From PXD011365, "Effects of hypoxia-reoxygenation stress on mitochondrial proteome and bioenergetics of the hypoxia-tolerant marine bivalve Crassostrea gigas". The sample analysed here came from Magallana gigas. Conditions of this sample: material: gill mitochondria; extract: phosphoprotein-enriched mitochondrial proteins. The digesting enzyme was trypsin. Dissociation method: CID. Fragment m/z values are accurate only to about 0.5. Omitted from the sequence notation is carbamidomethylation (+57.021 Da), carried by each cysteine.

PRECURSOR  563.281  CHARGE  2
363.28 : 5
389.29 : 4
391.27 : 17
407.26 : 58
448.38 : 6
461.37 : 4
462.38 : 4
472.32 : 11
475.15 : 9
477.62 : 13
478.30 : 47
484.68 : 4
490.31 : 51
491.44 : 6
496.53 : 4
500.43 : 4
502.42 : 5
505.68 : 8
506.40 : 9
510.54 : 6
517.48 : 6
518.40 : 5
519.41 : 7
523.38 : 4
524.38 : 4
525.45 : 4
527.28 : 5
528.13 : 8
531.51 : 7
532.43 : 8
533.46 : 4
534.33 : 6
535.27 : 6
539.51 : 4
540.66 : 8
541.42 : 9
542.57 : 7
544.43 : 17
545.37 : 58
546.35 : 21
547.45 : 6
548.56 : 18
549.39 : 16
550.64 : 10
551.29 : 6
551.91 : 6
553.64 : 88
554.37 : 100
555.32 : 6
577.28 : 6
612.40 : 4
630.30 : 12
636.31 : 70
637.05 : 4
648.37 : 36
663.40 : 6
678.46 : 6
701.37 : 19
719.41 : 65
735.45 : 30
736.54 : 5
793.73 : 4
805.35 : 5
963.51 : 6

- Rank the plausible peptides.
  #1 SFGVVSAAPFGS, 0.99

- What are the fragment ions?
  - y4, 407.26
- y5, 478.30
- y7, 636.31
- y8, 735.45
- b4, 391.27
- b5, 490.31
- b6, 577.28
- b7, 648.37
- b8, 719.41
- b10, 963.51
- y4-H2O, 389.29
- b5-H2O, 472.32
- b7-H2O, 630.30
- b8-H2O, 701.37
- a4, 363.28
- a5, 462.38
- parent-H2O^2, 554.37
- b5+i, 491.44
- y8+i, 736.54